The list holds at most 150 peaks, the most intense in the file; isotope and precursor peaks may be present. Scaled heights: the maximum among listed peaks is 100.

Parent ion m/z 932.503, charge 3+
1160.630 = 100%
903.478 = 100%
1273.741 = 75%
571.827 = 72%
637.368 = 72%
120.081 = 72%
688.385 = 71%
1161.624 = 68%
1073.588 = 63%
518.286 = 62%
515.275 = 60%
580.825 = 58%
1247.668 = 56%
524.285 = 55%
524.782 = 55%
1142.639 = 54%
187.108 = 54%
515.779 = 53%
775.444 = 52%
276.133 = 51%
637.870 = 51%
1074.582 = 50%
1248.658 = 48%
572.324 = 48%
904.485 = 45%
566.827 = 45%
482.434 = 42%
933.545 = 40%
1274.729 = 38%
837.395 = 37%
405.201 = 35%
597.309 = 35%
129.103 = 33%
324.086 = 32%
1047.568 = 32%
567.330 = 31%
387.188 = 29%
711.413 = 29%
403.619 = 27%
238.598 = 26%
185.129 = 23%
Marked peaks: y3 +EEK (405.201) | y4 +I (518.286) | y6 +GI (688.385) | y8 +TN (903.478) | y10 +GL (1073.588) | y12 +SS (1247.668) | b2 +AI (185.129) | b7 (775.444) | b10 +ANS (1047.568) | b10++ (524.285) | b11 +I (1160.630) | b11++ (580.825) | b12 +L (1273.741) | b12++ (637.368) | y1-H2O (129.103) | y3-H2O (387.188) | b10-H2O++ (515.275) | b11-H2O (1142.639) | b11-H2O++ (571.827) | FQ internal (276.133) | imm. F (120.081) | b10-H2O++ M+1 (515.779) | b10++ M+1 (524.782) | b11-H2O++ M+1 (572.324) | b12++ M+1 (637.870) | y8 M+1 (904.485) | y10 M+1 (1074.582) | b11 M+1 (1161.624)
Proposed sequence: AIK[Carboxymethyl]GPHLANSILFQSSGLTNGIIEEK - very weak
Observed mass: 2794.487 Da

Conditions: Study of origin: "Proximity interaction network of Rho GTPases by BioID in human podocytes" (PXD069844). The sample analysed here came from Homo sapiens. Recorded for this sample: material: immortalized podocytes, streptavidin pulldown. Digested with trypsin. Tandem mass spectra were obtained on Orbitrap Fusion.